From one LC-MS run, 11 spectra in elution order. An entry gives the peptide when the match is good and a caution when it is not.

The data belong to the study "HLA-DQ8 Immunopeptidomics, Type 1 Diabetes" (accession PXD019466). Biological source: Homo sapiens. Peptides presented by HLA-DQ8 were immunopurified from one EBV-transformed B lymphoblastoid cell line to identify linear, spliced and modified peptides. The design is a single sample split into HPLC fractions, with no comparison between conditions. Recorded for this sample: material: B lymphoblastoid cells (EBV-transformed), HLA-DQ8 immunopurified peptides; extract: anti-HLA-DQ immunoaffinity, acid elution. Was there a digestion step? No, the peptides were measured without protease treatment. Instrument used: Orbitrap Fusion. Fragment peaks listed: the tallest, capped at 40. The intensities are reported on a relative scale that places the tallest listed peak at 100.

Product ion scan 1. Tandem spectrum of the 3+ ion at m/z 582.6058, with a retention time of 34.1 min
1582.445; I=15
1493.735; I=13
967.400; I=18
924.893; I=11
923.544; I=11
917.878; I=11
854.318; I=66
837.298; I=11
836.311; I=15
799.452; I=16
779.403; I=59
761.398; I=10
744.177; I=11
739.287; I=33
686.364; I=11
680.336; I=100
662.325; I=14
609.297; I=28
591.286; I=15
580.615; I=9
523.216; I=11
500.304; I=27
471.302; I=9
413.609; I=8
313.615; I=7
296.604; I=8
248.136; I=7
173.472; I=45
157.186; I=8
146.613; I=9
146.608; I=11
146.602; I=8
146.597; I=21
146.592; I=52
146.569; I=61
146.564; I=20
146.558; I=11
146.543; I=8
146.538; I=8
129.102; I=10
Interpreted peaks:
mz,ion
523.216,y4
591.286,b6-H2O
609.297,b6
662.325,b7-H2O
680.336,b7
739.287,y6
761.398,b8-H2O
779.403,b8
836.311,y7-H2O
837.298,y7-NH3
854.318,y7
967.400,y8
Sequences that fit:
- EHGATLAVIDSEKDM[+15.9949]N, 0.90
Monoisotopic mass: 1744.7938 Da
From protein: Early activation antigen CD69 (CD69, Q07108)
Observed mass: 1744.796 Da

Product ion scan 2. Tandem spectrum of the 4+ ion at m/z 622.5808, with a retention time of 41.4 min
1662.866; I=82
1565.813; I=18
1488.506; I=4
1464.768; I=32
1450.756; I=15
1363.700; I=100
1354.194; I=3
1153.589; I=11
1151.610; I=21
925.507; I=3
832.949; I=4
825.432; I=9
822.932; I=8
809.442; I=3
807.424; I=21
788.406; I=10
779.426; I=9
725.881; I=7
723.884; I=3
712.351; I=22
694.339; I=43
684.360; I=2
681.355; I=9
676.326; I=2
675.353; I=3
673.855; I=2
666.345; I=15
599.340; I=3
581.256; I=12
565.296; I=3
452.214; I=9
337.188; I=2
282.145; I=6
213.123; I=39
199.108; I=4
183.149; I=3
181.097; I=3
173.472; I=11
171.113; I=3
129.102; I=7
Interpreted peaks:
mz,ion
199.108,a2
213.123,y2
337.188,b3-H2O
452.214,b4-H2O
581.256,b5-H2O
673.855,y13-NH3++
681.355,y7
694.339,b6-H2O
712.351,b6
723.884,y14-H2O++
807.424,b7-H2O
809.442,y8
822.932,y16-H2O++
825.432,b7
1153.589,y11
1464.768,y14
1565.813,y15
1662.866,y16
Sequences that fit:
- EPKDEILPTTPISEQKGGKPEPP, 0.90
Monoisotopic mass: 2486.2904 Da
From protein: Small ribosomal subunit protein uS3 (RPS3, P23396)
Observed mass: 2486.294 Da

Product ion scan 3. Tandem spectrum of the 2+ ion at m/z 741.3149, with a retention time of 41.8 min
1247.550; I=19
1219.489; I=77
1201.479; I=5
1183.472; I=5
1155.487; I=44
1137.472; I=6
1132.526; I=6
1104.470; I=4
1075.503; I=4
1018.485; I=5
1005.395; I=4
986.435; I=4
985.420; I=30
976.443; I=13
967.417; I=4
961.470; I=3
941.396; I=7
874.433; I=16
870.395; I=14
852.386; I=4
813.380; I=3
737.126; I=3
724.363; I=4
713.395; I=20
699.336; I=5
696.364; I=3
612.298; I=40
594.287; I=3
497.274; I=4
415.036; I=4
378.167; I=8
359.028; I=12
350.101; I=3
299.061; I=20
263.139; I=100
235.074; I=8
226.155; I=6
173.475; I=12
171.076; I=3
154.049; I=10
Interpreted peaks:
mz,ion
171.076,b2-CH4SO
226.155,int(PK)
235.074,b2
263.139,y2
350.101,b3
378.167,y3
497.274,int(PKGDV)
612.298,int(PKGDVD)
874.433,y8
941.396,b11-CH4SO
961.470,y9
1005.395,b11
1018.485,y10
1075.503,y11
1104.470,b12
1132.526,y12
1155.487,b13-CH4SO
1201.479,b13-H2O
1219.489,b13
1247.550,y13
Sequences that fit:
- SM[+15.9949]DGGGSPKGDVDPF, 0.99
Monoisotopic mass: 1480.6140 Da
From protein: Sodium/potassium-transporting ATPase subunit gamma (FXYD2, P54710)
Observed mass: 1480.615 Da

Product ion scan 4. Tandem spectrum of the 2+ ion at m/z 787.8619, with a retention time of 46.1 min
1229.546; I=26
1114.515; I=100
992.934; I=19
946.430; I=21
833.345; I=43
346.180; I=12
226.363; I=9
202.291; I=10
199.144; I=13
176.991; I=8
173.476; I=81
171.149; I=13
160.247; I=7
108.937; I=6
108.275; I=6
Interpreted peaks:
mz,ion
171.149,a2
199.144,b2
346.180,b3
833.345,y7
946.430,y8
1114.515,y10
1229.546,y11
Sequences that fit:
- VVM[+15.9949]DPALAAQYEHD, 0.90
Monoisotopic mass: 1573.7083 Da
From protein: GTP-binding nuclear protein Ran (RAN, P62826)
Observed mass: 1573.709 Da

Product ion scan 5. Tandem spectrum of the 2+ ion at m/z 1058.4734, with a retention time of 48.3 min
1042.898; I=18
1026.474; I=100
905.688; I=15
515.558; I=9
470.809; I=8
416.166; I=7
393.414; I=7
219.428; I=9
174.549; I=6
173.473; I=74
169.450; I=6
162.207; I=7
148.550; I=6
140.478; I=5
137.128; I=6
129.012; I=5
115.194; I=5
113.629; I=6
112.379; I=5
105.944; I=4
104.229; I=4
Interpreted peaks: none made
Sequences that fit: no peptide assigned
Observed mass: 2114.932 Da

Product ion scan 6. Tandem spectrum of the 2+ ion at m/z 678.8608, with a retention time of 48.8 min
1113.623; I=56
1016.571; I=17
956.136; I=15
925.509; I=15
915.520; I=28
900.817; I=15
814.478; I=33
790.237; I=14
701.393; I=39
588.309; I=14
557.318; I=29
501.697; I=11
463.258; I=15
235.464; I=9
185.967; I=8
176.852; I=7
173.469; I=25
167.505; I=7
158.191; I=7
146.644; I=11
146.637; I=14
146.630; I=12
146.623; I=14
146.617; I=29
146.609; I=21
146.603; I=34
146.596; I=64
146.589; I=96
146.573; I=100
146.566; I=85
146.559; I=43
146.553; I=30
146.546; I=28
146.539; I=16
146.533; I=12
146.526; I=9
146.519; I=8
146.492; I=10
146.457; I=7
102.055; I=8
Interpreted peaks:
mz,ion
102.055,Imm-E
463.258,b9++
557.318,y10++
588.309,y5
701.393,y6
814.478,y7
915.520,y8
925.509,b9
1016.571,y9
1113.623,y10
Sequences that fit:
- GGEPTTIIRQDLG, 0.99
Monoisotopic mass: 1355.7045 Da
From protein: Nidogen-1 (NID1, P14543)
Observed mass: 1355.707 Da

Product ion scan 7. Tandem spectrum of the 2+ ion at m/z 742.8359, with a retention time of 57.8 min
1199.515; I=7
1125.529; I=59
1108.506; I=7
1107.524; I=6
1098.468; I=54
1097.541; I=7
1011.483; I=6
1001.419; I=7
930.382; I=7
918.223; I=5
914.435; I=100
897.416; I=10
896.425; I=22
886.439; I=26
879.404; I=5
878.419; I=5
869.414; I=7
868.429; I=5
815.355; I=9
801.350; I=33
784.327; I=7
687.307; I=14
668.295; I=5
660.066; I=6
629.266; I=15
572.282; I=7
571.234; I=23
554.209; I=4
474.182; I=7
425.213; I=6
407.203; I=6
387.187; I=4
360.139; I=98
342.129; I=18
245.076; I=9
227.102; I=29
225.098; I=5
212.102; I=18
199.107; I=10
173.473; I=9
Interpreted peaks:
mz,ion
199.107,int(PE-CO)
212.102,int(PN)
225.098,b2
227.102,int(PE)
245.076,y2-H2O
342.129,y3-H2O
360.139,y3
407.203,b4-H2O
425.213,b4
474.182,y4
554.209,y5-NH3
571.234,y5
572.282,b5
687.307,b6
784.327,b7-NH3
801.350,b7
886.439,a8
896.425,b8-H2O
897.416,b8-NH3
914.435,b8
1011.483,b9
1097.541,a10
1107.524,b10-H2O
1108.506,b10-NH3
1125.529,b10
Sequences that fit:
- HSTVFDNLPNPED, 0.99
Monoisotopic mass: 1483.6579 Da
From protein: Serotransferrin (TF, Q29443)
Observed mass: 1483.657 Da

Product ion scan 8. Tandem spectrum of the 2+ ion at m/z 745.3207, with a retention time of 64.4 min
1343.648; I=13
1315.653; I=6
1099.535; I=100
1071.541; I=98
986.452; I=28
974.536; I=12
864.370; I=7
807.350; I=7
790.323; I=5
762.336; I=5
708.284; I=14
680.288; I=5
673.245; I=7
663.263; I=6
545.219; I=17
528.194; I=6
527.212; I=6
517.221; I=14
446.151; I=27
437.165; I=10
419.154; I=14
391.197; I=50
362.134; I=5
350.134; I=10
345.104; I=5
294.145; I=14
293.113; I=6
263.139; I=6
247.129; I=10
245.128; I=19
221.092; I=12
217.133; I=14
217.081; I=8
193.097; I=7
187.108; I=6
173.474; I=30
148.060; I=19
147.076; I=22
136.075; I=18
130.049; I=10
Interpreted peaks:
mz,ion
130.049,y1-H2O
136.075,Imm-Y
148.060,y1
217.081,b2
247.129,y2
345.104,int(DND)
350.134,int(GYE)
437.165,int(GYES)
446.151,b4
517.221,a5
527.212,b5-H2O
528.194,b5-NH3
545.219,b5
680.288,a6
708.284,b6
790.323,b7-NH3
807.350,b7
864.370,b8
Sequences that fit:
- TDNDVYVGYESVE, 0.99
Monoisotopic mass: 1488.6256 Da
From protein: Heat shock 70 kDa protein 13 (HSPA13, P48723)
Observed mass: 1488.627 Da

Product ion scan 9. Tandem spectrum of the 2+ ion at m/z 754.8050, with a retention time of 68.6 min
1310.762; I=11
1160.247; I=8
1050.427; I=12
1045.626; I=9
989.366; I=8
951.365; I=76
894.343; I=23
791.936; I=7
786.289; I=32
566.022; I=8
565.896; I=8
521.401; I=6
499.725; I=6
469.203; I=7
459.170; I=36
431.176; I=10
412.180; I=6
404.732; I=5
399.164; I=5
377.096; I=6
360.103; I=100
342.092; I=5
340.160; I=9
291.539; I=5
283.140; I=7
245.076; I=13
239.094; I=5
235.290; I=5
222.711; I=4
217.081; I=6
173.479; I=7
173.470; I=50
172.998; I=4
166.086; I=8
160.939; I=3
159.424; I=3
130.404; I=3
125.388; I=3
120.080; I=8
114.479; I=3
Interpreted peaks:
mz,ion
120.080,Imm-F
166.086,y1
217.081,a2
245.076,b2
283.140,int(PGQ)
340.160,int(GPGQ)
342.092,b3-H2O
360.103,b3
412.180,int(PGQE)
431.176,a4
459.170,b4
894.343,y8
951.365,y9
1050.427,y10
Sequences that fit:
- DEDVVGPGQESDDF, 0.90
Monoisotopic mass: 1507.5951 Da
From protein: Syndecan-4 (SDC4, P31431)
Observed mass: 1507.595 Da

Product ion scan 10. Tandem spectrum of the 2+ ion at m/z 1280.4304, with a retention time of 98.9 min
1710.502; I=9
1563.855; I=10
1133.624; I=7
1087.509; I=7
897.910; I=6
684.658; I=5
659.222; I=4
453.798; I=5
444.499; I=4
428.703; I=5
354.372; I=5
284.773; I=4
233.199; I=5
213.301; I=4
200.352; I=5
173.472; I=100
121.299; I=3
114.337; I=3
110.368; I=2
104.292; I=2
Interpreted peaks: none made
Sequences that fit: no confident match
Observed mass: 2558.846 Da

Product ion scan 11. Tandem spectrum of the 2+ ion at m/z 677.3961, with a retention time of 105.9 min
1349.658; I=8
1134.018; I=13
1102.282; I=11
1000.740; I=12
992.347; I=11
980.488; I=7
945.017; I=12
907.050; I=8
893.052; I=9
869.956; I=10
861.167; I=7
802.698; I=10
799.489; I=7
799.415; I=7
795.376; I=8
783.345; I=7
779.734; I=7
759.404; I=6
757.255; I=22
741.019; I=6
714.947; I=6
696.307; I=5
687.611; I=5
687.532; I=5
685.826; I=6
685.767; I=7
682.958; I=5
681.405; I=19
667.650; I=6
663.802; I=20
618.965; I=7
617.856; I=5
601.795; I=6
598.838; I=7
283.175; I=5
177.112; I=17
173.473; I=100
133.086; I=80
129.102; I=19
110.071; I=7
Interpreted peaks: none made
Sequences that fit: no peptide assigned
Observed mass: 1352.778 Da